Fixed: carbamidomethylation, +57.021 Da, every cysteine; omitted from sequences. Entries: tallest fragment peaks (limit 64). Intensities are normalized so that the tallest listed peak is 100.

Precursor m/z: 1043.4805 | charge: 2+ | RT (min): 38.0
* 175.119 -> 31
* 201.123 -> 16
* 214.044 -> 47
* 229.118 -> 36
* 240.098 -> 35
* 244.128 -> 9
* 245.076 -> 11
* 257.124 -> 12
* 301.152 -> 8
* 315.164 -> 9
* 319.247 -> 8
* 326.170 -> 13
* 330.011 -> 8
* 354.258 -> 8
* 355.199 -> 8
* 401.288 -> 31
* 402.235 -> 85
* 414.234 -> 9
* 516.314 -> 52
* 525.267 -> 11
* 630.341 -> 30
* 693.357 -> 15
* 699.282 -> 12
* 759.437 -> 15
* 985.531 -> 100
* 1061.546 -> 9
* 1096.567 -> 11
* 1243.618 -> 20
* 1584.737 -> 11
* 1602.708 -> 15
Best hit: VEQQENDEEPEKDDIIR
Match confidence: fairly high, 90%
Mods: none; Theoretical neutral mass: 2084.9498 Da; Precursor mass error: -1.6 ppm; From protein: Silent chromatin protein ESC1 (ESC1, Q03661); Organism: Saccharomyces cerevisiae; Measured neutral mass: 2084.946 Da; Order not shown by the fragments: V1-E2, Q3-D7, P10-E11, K12-D13
Ion assignments: 175.119 -> y1 | 201.123 -> a2 | 229.118 -> b2 | 244.128 -> internal KD | 245.076 -> internal DE | 257.124 -> internal QQ | 355.199 -> internal PEK | 401.288 -> y3 | 516.314 -> y4 | 759.437 -> y6 | 985.531 -> y8 | 1096.567 -> y9-H2O | 1243.618 -> y10

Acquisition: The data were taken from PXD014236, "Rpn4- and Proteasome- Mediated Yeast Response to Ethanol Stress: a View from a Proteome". The sample under study is from Saccharomyces cerevisiae. Recorded for this sample: medium: YPD. Proteins were subjected to digestion with trypsin. Spectra from Q Exactive HF.